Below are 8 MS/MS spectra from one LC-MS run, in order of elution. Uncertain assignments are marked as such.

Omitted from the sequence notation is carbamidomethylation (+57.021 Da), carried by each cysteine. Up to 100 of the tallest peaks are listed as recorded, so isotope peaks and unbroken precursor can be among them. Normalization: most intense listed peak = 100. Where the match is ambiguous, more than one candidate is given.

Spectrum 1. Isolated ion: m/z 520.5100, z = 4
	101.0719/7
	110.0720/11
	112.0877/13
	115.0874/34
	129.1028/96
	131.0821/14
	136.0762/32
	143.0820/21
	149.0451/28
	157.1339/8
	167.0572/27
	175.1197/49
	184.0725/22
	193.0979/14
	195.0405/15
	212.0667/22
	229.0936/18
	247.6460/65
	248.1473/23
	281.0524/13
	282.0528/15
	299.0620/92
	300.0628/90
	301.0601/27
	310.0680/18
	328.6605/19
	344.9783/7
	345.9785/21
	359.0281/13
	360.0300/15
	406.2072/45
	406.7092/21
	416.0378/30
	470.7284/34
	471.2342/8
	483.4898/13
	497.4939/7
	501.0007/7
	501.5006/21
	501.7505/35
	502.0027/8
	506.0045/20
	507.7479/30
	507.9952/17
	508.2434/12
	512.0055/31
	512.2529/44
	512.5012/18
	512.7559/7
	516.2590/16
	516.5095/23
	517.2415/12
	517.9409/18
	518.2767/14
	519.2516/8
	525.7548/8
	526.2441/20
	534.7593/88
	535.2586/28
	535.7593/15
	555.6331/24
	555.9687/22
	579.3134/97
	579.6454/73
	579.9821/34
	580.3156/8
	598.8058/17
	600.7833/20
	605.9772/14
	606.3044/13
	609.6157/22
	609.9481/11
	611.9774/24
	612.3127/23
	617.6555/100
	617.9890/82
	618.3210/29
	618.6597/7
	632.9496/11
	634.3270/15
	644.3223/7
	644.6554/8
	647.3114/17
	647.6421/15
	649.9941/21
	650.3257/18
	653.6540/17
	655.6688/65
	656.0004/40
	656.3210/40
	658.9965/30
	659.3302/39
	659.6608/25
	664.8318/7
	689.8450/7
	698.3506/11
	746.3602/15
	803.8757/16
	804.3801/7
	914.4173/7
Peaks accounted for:
- y15³⁺, 617.66
- y14³⁺, 579.31
- y8²⁺, 534.76
- y15³⁺+i, 617.99
- y14³⁺+i, 579.65
- y3²⁺, 247.65
- y16³⁺, 655.67
- y1, 175.12
- y6²⁺, 406.21
- y16³⁺+i, 656.00
- y14³⁺+2i, 579.98
- y7²⁺, 470.73
- imm(Y), 136.08
- y15³⁺+2i, 618.32
- y8²⁺+i, 535.26
- y13³⁺, 555.63
- y3²⁺+i, 248.15
- parent-NH3⁴⁺+i, 516.51
- b2-NH3, 212.07
- y13³⁺+i, 555.97
- y6²⁺+i, 406.71
- y8-NH3²⁺, 526.24
- y12³⁺, 517.94
- b2, 229.09
- y9²⁺, 598.81
- parent-NH3⁴⁺, 516.26
- y8²⁺+2i, 535.76
- y10²⁺, 634.33
- y12³⁺+i, 518.28
- y4-NH3, 606.30
- imm(R-NH3), 112.09
- y11²⁺, 698.35
- y8-H2O²⁺, 525.75
- y14³⁺+3i, 580.32
- y7²⁺+i, 471.23
- imm(Q), 101.07
- y15³⁺+3i, 618.66
- y11-NH3²⁺, 689.85
Rank 1: NNDALRQAKQESTEYRR
Estimated confidence: 90%

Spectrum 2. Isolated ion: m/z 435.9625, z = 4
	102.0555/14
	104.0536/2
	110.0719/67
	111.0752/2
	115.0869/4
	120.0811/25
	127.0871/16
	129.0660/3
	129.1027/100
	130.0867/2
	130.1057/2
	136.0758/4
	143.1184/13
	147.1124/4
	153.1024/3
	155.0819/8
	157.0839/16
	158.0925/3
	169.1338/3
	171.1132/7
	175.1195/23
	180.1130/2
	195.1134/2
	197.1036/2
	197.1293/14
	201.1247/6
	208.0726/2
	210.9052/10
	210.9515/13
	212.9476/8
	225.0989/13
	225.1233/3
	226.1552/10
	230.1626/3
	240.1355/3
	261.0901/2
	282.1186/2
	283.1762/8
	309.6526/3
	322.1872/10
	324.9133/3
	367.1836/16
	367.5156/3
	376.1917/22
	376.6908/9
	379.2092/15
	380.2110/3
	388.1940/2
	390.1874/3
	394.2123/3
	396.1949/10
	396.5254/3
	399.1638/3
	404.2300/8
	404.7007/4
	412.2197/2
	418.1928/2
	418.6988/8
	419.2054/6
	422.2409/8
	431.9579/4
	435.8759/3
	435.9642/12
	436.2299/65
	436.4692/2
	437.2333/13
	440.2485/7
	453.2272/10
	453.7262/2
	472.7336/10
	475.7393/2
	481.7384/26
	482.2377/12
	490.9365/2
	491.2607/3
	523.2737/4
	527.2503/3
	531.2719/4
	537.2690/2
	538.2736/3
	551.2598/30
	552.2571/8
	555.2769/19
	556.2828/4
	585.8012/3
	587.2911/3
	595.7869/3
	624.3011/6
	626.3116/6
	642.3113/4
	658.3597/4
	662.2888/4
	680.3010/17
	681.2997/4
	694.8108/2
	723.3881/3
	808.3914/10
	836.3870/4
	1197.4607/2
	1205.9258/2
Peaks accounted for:
- imm(H), 110.07
- y5, 551.26
- y9²⁺, 481.74
- imm(F), 120.08
- y1, 175.12
- b5, 555.28
- y6, 680.30
- y10³⁺, 367.18
- int(GP-CO), 127.09
- y3, 379.21
- imm(E), 102.06
- a2, 197.13
- int(SH), 225.10
- parent⁴⁺, 435.96
- y9²⁺+i, 482.24
- int(PK), 226.16
- y7, 808.39
- y2, 322.19
- y11³⁺, 396.19
- y9-H2O²⁺, 472.73
- y8²⁺, 453.23
- int(GPK), 283.18
- int(GP), 155.08
- b4-H2O, 422.24
- b8²⁺, 418.70
- b4, 440.25
- b6-H2O, 624.30
- y6+i, 681.30
- y6-H2O, 662.29
- b8, 836.39
- b10²⁺, 531.27
- b6, 642.31
- b5+i, 556.28
- y7²⁺, 404.70
- y1-NH3, 158.09
- y11³⁺+i, 396.53
- y10³⁺+i, 367.52
- y3+i, 380.21
- b7²⁺, 390.19
- b2, 225.12
- b11²⁺, 595.79
- imm(H)+i, 111.08
- y8²⁺+i, 453.73
- int(KSDS), 418.19
- b5-H2O, 537.27
- y13²⁺, 694.81
- int(GPKE), 412.22
- int(SH-CO), 197.10
- int(SHG), 282.12
Rank 1: [-17.0265]-QLKSDSHGPKEDGGFR
Estimated confidence: 99%

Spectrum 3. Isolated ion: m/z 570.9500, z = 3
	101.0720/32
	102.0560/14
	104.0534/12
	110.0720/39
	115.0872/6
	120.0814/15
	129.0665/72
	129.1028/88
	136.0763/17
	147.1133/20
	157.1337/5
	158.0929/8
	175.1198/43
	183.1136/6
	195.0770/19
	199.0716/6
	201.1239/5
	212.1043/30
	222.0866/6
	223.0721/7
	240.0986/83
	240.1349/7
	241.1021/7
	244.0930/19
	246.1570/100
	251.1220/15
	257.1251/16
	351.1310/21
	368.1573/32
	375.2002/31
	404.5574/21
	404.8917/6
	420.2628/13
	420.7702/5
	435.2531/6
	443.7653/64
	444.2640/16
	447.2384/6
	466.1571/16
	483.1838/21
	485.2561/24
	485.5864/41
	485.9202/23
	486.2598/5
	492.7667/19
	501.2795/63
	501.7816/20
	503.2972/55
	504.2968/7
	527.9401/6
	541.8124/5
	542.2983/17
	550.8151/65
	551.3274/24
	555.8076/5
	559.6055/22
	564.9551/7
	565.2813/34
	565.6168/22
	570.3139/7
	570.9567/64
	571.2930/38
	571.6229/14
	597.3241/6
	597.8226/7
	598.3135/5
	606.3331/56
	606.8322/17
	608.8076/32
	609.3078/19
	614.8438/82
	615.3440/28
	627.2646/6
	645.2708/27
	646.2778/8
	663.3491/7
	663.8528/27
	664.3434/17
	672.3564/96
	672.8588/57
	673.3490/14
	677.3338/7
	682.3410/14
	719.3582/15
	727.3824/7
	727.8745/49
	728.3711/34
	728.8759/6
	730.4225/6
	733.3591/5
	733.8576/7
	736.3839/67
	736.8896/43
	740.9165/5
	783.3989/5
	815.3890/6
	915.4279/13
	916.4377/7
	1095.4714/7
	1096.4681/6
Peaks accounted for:
- y2, 246.16
- y11²⁺, 672.36
- b2, 240.10
- y10²⁺, 614.84
- y12²⁺, 736.38
- y9²⁺, 550.82
- y7²⁺, 443.77
- parent³⁺, 570.96
- y8²⁺, 501.28
- y11²⁺+i, 672.86
- y10-NH3²⁺, 606.33
- y4, 503.30
- y12-NH3²⁺, 727.87
- y12²⁺+i, 736.89
- y1, 175.12
- parent³⁺+i, 571.29
- y12-NH3²⁺+i, 728.37
- parent-NH3³⁺, 565.28
- imm(Q), 101.07
- b3, 368.16
- y3, 375.20
- a2, 212.10
- y10²⁺+i, 615.34
- parent-NH3³⁺+i, 565.62
- b4, 483.18
- b3-NH3, 351.13
- y8²⁺+i, 501.78
- y8-NH3²⁺, 492.77
- int(QD), 244.09
- y10-NH3²⁺+i, 606.83
- y9-NH3²⁺, 542.30
- int(QQ), 257.13
- y7²⁺+i, 444.26
- b4-NH3, 466.16
- parent³⁺+2i, 571.62
- imm(E), 102.06
- y1-NH3, 158.09
- b2+i, 241.10
- y12-H2O²⁺, 727.38
- y11-H2O²⁺, 663.35
- y4+i, 504.30
- b12²⁺+i, 733.86
- parent-H2O³⁺, 564.96
- b2-NH3, 223.07
- y6, 730.42
- y7-NH3²⁺, 435.25
- b2-H2O, 222.09
- y12-NH3²⁺+2i, 728.88
- b12²⁺, 733.36
- y9-H2O²⁺, 541.81
Rank 1: [-17.0265]-QQQDQVDRNIKEAR
Estimated confidence: 90%

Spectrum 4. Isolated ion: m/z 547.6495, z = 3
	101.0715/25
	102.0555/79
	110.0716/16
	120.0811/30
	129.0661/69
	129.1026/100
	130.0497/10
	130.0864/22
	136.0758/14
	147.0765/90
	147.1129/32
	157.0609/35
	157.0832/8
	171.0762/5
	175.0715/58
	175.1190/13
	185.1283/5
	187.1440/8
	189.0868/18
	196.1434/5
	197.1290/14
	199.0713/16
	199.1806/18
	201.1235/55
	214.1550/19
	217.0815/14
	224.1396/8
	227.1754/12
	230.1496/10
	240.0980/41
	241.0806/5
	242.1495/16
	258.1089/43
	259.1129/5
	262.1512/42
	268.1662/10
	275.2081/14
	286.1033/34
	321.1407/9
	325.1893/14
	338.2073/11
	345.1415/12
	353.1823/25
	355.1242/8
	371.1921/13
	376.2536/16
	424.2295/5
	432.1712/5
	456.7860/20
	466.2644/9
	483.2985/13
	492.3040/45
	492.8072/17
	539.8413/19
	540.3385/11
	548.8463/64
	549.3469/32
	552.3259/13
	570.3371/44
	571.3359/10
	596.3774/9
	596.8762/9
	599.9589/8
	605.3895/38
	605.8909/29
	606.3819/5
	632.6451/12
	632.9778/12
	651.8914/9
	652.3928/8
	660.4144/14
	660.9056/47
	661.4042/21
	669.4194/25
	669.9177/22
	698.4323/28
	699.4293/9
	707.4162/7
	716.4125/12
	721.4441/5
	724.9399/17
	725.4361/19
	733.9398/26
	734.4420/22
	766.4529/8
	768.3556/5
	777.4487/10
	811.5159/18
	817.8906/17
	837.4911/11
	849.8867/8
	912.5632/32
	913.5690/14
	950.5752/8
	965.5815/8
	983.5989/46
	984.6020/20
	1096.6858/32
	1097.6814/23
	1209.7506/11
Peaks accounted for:
- y1-H2O, 129.10
- a2, 147.08
- imm(E), 102.06
- b2, 175.07
- y12-NH3²⁺, 660.91
- y9, 983.60
- y9²⁺, 492.30
- y5, 570.34
- int(EQ), 258.11
- int(EQ-H2O), 240.10
- y11²⁺, 605.39
- b2-H2O, 157.06
- b3-H2O, 286.10
- y1, 147.11
- y10, 1096.69
- y8, 912.56
- y11²⁺+i, 605.89
- y6, 698.43
- y13²⁺, 733.94
- y12²⁺, 669.42
- imm(Q), 101.07
- int(EQI-H2O), 353.18
- y10+i, 1097.68
- y12²⁺+i, 669.92
- y13²⁺+i, 734.44
- y1-NH3, 130.09
- y12-NH3²⁺+i, 661.40
- y9+i, 984.60
- y8²⁺, 456.79
- int(QI-CO), 214.16
- y13-H2O²⁺+i, 725.44
- y10-H2O²⁺, 539.84
- y7, 811.52
- int(SE-CO), 189.09
- int(IL-CO), 199.18
- y9²⁺+i, 492.81
- y13-H2O²⁺, 724.94
- y3, 376.25
- imm(H), 110.07
- int(QI), 242.15
- int(SE-H2O), 199.07
- y12-H2O²⁺, 660.41
- y8+i, 913.57
- int(SE), 217.08
- y2, 275.21
- int(EQI), 371.19
- y5-H2O, 552.33
- y9-H2O²⁺, 483.30
- int(SEQ), 345.14
- int(IL), 227.18
- y10-H2O²⁺+i, 540.34
- y14²⁺, 777.45
- int(TK), 230.15
- y5+i, 571.34
- y11-H2O²⁺, 596.38
- y11-H2O²⁺+i, 596.88
- y6+i, 699.43
- y9-H2O, 965.58
- b4, 432.17
- int(KGHT), 424.23
- int(LA), 185.13
- int(EQ)+i, 259.11
Rank 1: SSEQILATLKGHTKK
Estimated confidence: 99%

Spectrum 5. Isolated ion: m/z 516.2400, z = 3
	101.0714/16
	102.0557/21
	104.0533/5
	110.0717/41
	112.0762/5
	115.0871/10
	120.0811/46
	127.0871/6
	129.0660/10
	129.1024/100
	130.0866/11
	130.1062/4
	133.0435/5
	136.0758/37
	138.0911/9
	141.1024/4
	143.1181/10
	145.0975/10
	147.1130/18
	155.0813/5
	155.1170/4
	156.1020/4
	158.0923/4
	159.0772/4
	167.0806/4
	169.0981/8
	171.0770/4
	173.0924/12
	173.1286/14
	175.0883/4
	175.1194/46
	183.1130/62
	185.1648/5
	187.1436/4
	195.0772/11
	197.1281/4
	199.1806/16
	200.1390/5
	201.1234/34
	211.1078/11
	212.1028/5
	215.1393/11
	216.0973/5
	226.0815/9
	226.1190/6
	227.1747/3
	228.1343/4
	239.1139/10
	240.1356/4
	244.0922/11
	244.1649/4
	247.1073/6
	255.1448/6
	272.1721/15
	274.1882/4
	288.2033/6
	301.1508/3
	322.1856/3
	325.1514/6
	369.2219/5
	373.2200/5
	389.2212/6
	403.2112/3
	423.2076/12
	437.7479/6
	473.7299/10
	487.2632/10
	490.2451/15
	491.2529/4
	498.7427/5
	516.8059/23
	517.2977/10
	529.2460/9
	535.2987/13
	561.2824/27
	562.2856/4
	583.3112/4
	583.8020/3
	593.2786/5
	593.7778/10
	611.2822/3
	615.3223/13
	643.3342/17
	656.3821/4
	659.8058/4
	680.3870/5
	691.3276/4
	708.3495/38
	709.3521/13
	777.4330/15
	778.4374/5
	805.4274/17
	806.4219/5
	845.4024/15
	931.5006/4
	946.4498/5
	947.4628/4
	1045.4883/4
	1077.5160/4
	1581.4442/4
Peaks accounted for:
- imm(F), 120.08
- y1, 175.12
- imm(H), 110.07
- y6, 708.35
- a2, 201.12
- y5, 561.28
- a1, 102.06
- imm(Q), 101.07
- y7, 845.40
- y2, 272.17
- y4, 490.25
- y6+i, 709.35
- y7²⁺, 423.21
- b2-H2O, 211.11
- y10-NH3²⁺, 593.78
- y8²⁺, 473.73
- y9-NH3²⁺, 529.25
- b3-H2O, 325.15
- y2-NH3, 255.14
- y10-H2O²⁺, 593.28
- imm(M), 104.05
- y8, 946.45
- y1-NH3, 158.09
- y6-NH3, 691.33
- y5+i, 562.29
- y4+i, 491.25
- y3, 403.21
Rank 1: EVNEQTHFASMPR at M+1
Estimated confidence: 45%
Alternative assignments: EVNEQ[+0.9840]THFASMPR, probability 35%; EVN[+0.9840]EQTHFASMPR, probability 5%

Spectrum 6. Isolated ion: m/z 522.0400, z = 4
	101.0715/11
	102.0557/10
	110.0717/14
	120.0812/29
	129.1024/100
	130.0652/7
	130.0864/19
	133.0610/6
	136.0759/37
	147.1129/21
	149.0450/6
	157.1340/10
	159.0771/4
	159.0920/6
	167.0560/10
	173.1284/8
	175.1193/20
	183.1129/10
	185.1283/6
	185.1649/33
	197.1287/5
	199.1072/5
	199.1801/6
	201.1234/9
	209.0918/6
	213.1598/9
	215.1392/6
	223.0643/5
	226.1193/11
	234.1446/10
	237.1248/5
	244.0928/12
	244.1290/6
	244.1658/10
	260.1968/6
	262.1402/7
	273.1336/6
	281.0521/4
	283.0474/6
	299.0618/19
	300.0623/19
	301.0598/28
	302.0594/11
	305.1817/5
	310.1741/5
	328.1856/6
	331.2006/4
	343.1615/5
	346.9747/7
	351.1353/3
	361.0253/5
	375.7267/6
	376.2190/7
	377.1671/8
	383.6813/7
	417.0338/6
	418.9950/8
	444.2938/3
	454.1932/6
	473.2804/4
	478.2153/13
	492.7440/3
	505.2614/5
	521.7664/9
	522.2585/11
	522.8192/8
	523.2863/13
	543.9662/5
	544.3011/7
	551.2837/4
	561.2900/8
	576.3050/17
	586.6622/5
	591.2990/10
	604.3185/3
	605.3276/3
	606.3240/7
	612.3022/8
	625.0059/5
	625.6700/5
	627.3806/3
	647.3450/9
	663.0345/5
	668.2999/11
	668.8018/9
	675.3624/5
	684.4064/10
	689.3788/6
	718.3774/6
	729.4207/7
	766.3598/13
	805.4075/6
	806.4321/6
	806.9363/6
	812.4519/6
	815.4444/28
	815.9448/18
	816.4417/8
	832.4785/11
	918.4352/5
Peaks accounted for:
- y1-H2O, 129.10
- a2, 185.16
- y15²⁺, 815.44
- y1, 147.11
- y1-NH3, 130.09
- y15²⁺+i, 815.94
- y2, 234.14
- imm(E), 102.06
- b2, 213.16
- y15²⁺+2i, 816.44
- y4, 376.22
- y15³⁺+i, 544.30
- y5-H2O²⁺, 244.13
- y15-H2O²⁺, 806.43
- y7, 689.38
- b3, 328.19
- y15-H2O²⁺+i, 806.94
- y5, 505.26
- y17³⁺, 625.01
- b3-H2O, 310.17
- y3, 305.18
- int(AEAA), 343.16
- y16³⁺, 586.66
- y15³⁺, 543.97
Rank 1: VLDKPSRLTEKELAEAASK
Estimated confidence: 90%

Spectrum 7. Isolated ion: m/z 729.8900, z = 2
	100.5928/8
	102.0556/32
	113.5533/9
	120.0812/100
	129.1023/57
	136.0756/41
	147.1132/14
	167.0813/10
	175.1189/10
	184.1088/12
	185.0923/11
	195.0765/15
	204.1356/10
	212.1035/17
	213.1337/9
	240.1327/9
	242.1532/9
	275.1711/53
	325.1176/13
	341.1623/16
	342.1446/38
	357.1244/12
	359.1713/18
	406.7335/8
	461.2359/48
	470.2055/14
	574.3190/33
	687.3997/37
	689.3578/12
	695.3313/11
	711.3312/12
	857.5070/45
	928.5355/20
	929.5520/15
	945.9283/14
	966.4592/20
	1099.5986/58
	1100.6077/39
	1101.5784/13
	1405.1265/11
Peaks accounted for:
- imm(F), 120.08
- y12, 1099.60
- y1-H2O, 129.10
- y3, 275.17
- y5, 461.24
- y9, 857.51
- y12+i, 1100.61
- b3-NH3, 342.14
- y7, 687.40
- y6, 574.32
- imm(E), 102.06
- y10, 928.54
- b3, 359.17
- b2, 212.10
- b3-H2O, 341.16
- b2-NH3, 195.08
- y1, 147.11
- a2, 184.11
- y2, 204.14
Rank 1: NPFGNAGLLLGEAGK at M+1
Estimated confidence: 90%

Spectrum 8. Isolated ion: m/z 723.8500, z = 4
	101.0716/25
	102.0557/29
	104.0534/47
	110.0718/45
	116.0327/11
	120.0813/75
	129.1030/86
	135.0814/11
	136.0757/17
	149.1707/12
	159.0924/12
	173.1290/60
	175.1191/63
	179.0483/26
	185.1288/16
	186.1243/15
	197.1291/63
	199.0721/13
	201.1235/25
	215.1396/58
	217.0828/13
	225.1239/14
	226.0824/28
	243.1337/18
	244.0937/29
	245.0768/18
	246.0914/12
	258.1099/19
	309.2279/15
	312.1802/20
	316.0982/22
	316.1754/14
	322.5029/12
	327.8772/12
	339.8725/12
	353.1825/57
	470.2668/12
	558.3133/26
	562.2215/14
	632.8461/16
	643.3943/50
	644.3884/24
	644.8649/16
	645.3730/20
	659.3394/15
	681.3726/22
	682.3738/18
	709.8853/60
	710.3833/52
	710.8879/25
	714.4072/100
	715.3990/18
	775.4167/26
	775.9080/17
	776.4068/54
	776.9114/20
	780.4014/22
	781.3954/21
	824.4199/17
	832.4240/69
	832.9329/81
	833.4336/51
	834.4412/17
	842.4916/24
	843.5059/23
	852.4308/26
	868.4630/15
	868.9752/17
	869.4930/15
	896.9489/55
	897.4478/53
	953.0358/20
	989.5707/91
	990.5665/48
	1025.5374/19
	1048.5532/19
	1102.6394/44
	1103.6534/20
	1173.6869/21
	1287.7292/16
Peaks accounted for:
- y6, 714.41
- y8, 989.57
- y14²⁺+i, 832.93
- imm(F), 120.08
- y14²⁺, 832.42
- y1, 175.12
- y12²⁺, 709.89
- a2, 215.14
- b3-H2O, 353.18
- y15²⁺, 896.95
- y15²⁺+i, 897.45
- y12²⁺+i, 710.38
- y14²⁺+2i, 833.43
- y8+i, 990.57
- imm(M), 104.05
- imm(H), 110.07
- y9, 1102.64
- a1, 102.06
- int(EN), 244.09
- int(EN-H2O), 226.08
- y4, 558.31
- y13²⁺, 775.42
- y12²⁺+2i, 710.89
- imm(Q), 101.07
- y7, 842.49
- y10, 1173.69
- y2, 312.18
- int(QE), 258.11
- b2, 243.13
- int(DE), 245.08
- y11, 1287.73
- int(AI), 185.13
- int(KG), 186.12
- b2-H2O, 225.12
- int(DE-CO), 217.08
- int(NM), 246.09
Rank 1: ELQENQDEIENMMNAIFKGVFVHR at M+1
Estimated confidence: 70%
Alternative assignments: ELQEN[+0.9840]QDEIENMMNAIFKGVFVHR, probability 10%; ELQENQ[+0.9840]DEIENMMNAIFKGVFVHR, probability 5%

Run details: The biological source of the sample is Homo sapiens. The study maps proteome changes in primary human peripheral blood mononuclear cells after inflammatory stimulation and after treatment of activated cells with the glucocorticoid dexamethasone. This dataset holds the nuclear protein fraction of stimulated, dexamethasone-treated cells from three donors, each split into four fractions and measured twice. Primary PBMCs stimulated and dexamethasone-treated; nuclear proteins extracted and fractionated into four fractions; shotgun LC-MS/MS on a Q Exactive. Digestion was done with trypsin. The spectra were recorded with HCD fragmentation.